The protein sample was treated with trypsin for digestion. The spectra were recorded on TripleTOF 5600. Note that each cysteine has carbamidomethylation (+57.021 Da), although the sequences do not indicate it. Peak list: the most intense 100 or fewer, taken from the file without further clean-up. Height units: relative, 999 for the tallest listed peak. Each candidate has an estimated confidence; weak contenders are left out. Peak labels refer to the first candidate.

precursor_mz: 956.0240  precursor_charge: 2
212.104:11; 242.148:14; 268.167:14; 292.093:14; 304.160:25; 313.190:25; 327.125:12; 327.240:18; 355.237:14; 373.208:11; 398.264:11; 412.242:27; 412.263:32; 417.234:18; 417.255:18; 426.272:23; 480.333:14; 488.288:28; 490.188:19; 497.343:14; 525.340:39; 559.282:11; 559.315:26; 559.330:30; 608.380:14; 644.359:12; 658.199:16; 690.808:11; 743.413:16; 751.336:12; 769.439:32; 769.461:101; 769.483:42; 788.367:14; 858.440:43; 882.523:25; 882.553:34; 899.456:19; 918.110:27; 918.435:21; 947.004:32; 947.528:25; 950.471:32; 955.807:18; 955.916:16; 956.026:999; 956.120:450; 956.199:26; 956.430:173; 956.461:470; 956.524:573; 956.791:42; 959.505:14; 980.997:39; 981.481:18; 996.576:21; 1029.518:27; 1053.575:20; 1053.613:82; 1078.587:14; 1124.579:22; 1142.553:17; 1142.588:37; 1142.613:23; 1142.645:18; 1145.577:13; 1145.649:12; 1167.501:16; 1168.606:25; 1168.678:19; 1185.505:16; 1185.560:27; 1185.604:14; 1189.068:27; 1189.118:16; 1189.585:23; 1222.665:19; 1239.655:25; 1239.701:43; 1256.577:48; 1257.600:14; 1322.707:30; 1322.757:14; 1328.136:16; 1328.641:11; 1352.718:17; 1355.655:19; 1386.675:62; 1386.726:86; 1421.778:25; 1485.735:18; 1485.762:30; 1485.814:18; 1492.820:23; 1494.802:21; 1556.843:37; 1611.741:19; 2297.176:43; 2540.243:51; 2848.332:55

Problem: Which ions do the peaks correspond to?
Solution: y2+ (304.16); y3+ (417.26); y4+ (488.29); y5+ (559.32); y7+ (769.46); y8+ (882.55); y9+ (996.58); y10+ (1053.61); y13+ (1386.73); y14+ (1485.76); y15+ (1556.84); b3+ (242.15); b4+ (355.24); b5+ (426.27); b6+ (525.34); b8+ (743.41); b9+ (858.44); b11+ (1029.52); b12+ (1142.59); b13+ (1239.66); b14+ (1352.72); b16+ (1494.80); y12-NH3+ (1222.67); y13-CH4SO+ (1322.71); y14-CH4SO+ (1421.78); y15-CH4SO+ (1492.82); b7-CH4SO+ (608.38); b12-CH4SO+ (1078.59); b12-H2O+ (1124.58); a4+ (327.24); a6+ (497.34); precursor-H2O++ (947.00); precursor-NH3++ (947.53); precursor++ (956.03); internal GAIA (313.19)

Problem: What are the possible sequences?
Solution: LGAIAVM[+15.9949]ADGNLPIAAIER, 99%